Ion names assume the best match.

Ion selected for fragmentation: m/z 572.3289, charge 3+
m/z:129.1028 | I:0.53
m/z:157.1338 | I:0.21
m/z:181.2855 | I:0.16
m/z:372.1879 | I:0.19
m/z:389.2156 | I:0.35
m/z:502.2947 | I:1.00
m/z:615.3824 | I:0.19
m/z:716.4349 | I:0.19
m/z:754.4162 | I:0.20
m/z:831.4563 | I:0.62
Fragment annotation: y(3) +NQK = 389.2156, y(4) +I = 502.2947, y(5) +I = 615.3824, y(6) +T = 716.4349, y(7) +D = 831.4563, y(1)-H2O = 129.1028, y(3)-NH3 = 372.1879, b(8)-NH3 = 754.4162
Candidates: {"QTGKTAIAIDTIINQK": "90%"}
Molecular formula: C74H131N21O25
Calculated monoisotopic mass: 1713.9625 Da
Precursor mass error: +1.4 ppm
Matched intensity: 90%
Bond coverage: 5 of 15

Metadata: Sample organism: Microbacterium sp. Experimental condition: strain: Viu2A. Digestion enzyme: trypsin. Instrument: Q Exactive HF.